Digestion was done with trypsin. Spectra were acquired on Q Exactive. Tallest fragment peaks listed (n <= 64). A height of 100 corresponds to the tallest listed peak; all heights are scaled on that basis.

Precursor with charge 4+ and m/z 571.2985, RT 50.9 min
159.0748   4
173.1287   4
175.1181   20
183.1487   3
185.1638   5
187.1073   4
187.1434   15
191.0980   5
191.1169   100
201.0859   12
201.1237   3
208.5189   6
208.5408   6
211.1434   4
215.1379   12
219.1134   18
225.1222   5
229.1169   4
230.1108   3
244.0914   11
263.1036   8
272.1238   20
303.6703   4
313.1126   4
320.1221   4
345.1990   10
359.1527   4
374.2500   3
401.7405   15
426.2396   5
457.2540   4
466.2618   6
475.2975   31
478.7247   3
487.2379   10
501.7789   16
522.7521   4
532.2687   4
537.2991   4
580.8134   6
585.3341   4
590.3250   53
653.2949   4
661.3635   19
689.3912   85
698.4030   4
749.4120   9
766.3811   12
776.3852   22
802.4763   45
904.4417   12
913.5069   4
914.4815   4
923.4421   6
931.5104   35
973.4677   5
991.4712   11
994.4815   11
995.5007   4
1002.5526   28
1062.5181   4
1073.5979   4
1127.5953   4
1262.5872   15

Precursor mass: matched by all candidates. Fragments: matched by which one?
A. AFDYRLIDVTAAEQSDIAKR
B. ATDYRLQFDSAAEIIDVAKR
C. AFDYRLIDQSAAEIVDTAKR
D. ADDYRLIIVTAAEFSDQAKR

Select C (AFDYRLIDQSAAEIVDTAKR).

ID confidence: very high
Marked peaks: 191.12 [a2]; 689.39 [y6]; 590.33 [y5]; 802.48 [y7]; 931.51 [y8]; 475.30 [y4]; 1002.55 [y9]; 175.12 [y1]; 272.12 [int(AAE)]; 219.11 [b2]; 501.78 [y9 2+]; 401.74 [y7 2+]; 201.09 [int(AE)]; 766.38 [b6]; 904.44 [b16 2+]; 994.48 [b8]; 244.09 [int(DQ)]; 345.20 [y6 2+]; 263.10 [int(FD)]; 466.26 [y8 2+]; 580.81 [y11 2+]; 1073.60 [y10]; 457.25 [y8-H2O 2+]; 159.07 [int(SA)]; 913.51 [y8-H2O]; 359.15 [int(SAAE)]; 914.48 [y8-NH3]; 537.30 [y10 2+]; 653.29 [b5]; 229.12 [int(ID)]; 201.12 [int(ID-CO)]; 374.25 [y3]; 230.11 [int(SAA)]